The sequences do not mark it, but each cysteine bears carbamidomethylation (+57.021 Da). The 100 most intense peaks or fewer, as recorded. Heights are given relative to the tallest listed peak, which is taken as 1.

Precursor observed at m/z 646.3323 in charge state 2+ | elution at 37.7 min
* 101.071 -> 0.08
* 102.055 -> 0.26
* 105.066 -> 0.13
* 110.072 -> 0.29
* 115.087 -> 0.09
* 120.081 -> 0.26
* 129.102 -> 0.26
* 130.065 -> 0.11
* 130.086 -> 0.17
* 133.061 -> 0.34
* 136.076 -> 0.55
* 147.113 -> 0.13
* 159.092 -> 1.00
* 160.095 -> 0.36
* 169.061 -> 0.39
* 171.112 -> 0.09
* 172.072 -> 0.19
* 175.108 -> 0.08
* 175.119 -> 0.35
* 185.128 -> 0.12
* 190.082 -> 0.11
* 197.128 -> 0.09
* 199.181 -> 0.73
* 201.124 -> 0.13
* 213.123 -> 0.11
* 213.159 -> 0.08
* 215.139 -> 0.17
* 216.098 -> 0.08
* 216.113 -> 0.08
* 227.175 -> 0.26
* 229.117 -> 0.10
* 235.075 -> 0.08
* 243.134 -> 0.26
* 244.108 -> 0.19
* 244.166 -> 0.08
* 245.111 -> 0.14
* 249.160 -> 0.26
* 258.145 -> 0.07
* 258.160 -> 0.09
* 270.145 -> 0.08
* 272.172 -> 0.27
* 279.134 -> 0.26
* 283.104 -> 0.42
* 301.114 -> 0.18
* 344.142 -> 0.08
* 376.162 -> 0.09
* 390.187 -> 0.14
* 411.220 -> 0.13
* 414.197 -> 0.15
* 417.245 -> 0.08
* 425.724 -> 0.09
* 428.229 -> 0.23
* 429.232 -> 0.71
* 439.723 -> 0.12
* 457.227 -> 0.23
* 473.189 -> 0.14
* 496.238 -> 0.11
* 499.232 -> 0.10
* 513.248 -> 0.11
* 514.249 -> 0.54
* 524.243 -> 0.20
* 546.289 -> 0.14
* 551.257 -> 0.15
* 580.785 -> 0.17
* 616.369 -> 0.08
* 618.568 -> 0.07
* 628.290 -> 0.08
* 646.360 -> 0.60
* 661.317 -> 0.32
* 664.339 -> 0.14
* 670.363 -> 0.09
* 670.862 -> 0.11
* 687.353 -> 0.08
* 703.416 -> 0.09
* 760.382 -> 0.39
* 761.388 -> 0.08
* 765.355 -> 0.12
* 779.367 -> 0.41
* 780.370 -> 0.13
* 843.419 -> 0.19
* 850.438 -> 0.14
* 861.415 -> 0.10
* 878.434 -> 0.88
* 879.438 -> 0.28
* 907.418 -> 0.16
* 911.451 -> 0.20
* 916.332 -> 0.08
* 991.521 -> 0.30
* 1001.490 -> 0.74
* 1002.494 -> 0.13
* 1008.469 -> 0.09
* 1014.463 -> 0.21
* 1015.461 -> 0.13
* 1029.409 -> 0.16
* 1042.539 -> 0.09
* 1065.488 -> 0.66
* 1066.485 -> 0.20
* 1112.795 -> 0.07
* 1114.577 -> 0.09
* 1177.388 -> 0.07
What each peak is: imm E = 102.06, y1 = 175.12, a2 = 199.18, b2 = 227.18, y3 = 417.25, y9-H2O 2+ = 524.24, y4 = 546.29, y10-H2O 2+ = 580.79, y5 = 661.32, y6 = 760.38, y6 M+1 = 761.39, y7-CH4SO = 843.42, y7 = 907.42, y9-CH4SO = 1001.49, y9-CH4SO M+1 = 1002.49, y8 = 1008.47, y9 = 1065.49, y9 M+1 = 1066.49, y10-CH4SO = 1114.58
Peptide: ILGTM(ox)VDELER
Chance of being right: 0.99
Theoretical neutral mass: 1290.6490 Da | Precursor error: +0.8 ppm | Bond coverage: 8 of 10 | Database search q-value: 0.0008 | From protein: Putative acyltransferase Rv0859 (fadA, O53871) | Residues: 368-378 | Observed mass: 1290.650 Da | Peptide ends: one end was not made by the enzyme | Residues the ladder does not order: L9-E10

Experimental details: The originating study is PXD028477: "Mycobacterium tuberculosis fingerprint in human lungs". The study covers Homo sapiens and Mycobacterium tuberculosis H37Rv. Proteins were digested with trypsin. MS used: Q Exactive HF-X.